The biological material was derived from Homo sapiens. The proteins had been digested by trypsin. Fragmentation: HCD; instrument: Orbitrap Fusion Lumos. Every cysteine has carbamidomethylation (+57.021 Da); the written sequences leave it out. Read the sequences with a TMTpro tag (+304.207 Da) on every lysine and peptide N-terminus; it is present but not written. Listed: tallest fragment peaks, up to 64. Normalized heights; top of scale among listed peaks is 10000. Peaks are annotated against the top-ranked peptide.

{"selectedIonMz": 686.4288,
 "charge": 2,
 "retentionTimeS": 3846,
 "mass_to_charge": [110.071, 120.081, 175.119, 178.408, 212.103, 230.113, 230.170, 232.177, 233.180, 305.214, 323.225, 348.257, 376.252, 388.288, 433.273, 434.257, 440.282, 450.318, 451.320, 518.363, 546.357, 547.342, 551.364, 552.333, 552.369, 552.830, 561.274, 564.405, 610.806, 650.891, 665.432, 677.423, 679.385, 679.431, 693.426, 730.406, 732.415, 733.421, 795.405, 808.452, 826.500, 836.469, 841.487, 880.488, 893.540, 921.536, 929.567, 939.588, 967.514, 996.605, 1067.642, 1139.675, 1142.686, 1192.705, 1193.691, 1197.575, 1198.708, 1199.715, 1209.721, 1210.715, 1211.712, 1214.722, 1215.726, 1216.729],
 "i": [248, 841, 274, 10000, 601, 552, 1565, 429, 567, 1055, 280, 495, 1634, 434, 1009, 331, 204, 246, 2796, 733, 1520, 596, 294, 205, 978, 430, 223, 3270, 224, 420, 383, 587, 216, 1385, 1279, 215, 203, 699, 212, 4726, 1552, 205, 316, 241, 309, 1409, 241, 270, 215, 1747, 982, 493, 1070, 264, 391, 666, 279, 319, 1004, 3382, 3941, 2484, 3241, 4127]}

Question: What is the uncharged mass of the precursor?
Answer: Evaluating 2 × (m/z − 1.00728) gives 1370.843 Da.

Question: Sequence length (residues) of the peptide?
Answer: Residue count: 7.

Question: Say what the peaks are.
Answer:
451.320	y1 +K
564.405	y2 +L
679.431	y3 +D
826.500	y4 +F
939.588	y5 +L
996.605	y6 +G
376.252	b1 +A
433.273	b2 +G
546.357	b3 +L
693.426	b4 +F
808.452	b5 +D
921.536	b6 +L
348.257	a1
518.363	a3
665.432	a4
893.540	a6
677.423	prec-H2O(2+)
120.081	imm. F
305.214	tag ion

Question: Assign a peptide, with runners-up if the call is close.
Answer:
- AGLFDLK [0.98]

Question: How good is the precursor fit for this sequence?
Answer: Theory gives m/z 686.4282; the error is then +0.8 ppm.